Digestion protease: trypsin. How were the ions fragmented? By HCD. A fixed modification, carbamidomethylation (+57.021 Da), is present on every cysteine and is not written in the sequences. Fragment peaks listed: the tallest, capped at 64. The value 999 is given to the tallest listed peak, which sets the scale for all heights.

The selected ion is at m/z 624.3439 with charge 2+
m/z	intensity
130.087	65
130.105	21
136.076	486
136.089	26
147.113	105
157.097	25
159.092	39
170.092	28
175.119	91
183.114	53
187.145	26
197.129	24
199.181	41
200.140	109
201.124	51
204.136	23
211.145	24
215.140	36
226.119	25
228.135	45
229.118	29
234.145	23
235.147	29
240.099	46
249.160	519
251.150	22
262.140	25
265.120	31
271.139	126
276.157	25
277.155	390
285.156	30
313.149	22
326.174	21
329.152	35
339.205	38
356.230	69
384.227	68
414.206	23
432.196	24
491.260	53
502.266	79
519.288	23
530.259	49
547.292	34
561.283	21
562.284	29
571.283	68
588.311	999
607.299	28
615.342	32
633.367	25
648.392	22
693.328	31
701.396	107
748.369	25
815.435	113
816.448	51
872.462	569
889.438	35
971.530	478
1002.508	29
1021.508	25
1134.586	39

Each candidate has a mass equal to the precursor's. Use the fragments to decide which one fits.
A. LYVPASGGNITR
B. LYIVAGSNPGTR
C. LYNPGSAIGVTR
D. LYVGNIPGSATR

D: LYVGNIPGSATR.

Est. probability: 0.99
Explained peaks:
imm. Y: 136.076
internal VG: 157.097
y_1: 175.119
internal NI-CO: 200.140
internal IP: 211.145
internal NI: 228.135
a_2: 249.160
internal VGN: 271.139
b_2: 277.155
internal GNI: 285.156
internal PGSA: 313.149
internal VGNI: 384.227
y_5: 491.260
b_5-NH3: 530.259
b_5: 547.292
y_6-NH3: 571.283
y_6: 588.311
precursor-H2O^2+: 615.342
y_7: 701.396
y_8: 815.435
y_9: 872.462
y_10: 971.530
y_11: 1134.586